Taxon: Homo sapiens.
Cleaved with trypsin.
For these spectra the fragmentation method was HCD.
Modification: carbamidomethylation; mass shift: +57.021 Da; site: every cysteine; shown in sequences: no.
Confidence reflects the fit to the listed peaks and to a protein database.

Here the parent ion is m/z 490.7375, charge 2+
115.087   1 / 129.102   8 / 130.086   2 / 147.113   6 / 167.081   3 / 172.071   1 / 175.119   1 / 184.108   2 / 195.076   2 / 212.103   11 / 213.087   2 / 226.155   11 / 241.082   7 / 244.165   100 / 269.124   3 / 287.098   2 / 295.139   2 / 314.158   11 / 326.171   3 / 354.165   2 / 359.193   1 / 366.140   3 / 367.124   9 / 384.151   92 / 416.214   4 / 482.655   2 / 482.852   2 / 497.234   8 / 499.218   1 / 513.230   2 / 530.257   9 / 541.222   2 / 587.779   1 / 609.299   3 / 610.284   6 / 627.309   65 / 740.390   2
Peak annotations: 147.113 = y1, 244.165 = y2, 359.193 = y3, 416.214 = y4, 530.257 = y5, 627.309 = y6, 314.158 = y6^2, 740.390 = y7, 241.082 = b2, 354.165 = b3, 129.102 = y1-H2O, 130.086 = y1-NH3, 226.155 = y2-H2O, 513.230 = y5-NH3, 609.299 = y6-H2O, 610.284 = y6-NH3, 213.087 = a2, 326.171 = a3, 172.071 = int. NG, 184.108 = int. PN-CO, 212.103 = int. PN, 269.124 = int. PNG, 287.098 = int. NGD, 384.151 = int. PNGD
Leading candidate: [Gln->pyro-Glu]-QELPNGDPK
Reliability: very high
Monoisotopic mass: 979.4611 Da | Precursor mass error: -0.6 ppm | Intensity explained: 91% | Protein: Protein naked cuticle homolog 2 (NKD2, Q969F2) | Organism: Homo sapiens | Precursor neutral mass: 979.460 Da | Order taken from the database: Q1-E2